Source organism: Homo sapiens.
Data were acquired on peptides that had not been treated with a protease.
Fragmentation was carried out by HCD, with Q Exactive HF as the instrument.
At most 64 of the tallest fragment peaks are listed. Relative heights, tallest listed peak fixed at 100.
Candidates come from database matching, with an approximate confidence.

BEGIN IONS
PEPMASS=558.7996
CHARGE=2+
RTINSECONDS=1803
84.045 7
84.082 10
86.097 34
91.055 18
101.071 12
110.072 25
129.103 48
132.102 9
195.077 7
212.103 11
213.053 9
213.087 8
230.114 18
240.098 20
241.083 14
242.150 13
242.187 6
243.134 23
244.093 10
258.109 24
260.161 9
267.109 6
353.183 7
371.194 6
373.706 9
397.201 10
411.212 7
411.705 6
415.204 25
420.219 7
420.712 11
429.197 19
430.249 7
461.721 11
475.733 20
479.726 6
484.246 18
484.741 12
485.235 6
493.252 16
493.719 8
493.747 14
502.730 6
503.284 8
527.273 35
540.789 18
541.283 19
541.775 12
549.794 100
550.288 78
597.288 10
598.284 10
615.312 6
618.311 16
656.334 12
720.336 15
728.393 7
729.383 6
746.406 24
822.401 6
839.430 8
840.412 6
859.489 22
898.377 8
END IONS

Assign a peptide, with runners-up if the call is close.
QEIKDKDQL - 0.99

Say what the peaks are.
132.102 → y1
260.161 → y2
503.284 → y4
618.311 → y5
746.406 → y6
373.706 → y6^2
859.489 → y7
430.249 → y7^2
258.109 → b2
371.194 → b3
493.252 → b8^2
242.150 → y2-H2O
243.134 → y2-NH3
728.393 → y6-H2O
729.383 → y6-NH3
240.098 → b2-H2O
241.083 → b2-NH3
353.183 → b3-H2O
597.288 → b5-NH3
839.430 → b7-H2O
840.412 → b7-NH3
420.219 → b7-H2O^2
420.712 → b7-NH3^2
484.246 → b8-H2O^2
484.741 → b8-NH3^2
101.071 → a1
230.114 → a2
549.794 → precursor-H2O^2
550.288 → precursor-NH3^2
242.187 → internal-IK
244.093 → internal-DQ
84.045 → immonium E-H2O
84.082 → immonium K-NH3
86.097 → immonium L/I

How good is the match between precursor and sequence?
Using the theoretical m/z of 558.7984, one obtains an error of +2.1 ppm.

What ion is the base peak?
At m/z 549.794 the ion is precursor-H2O^2, which denotes the whole peptide after loss of water.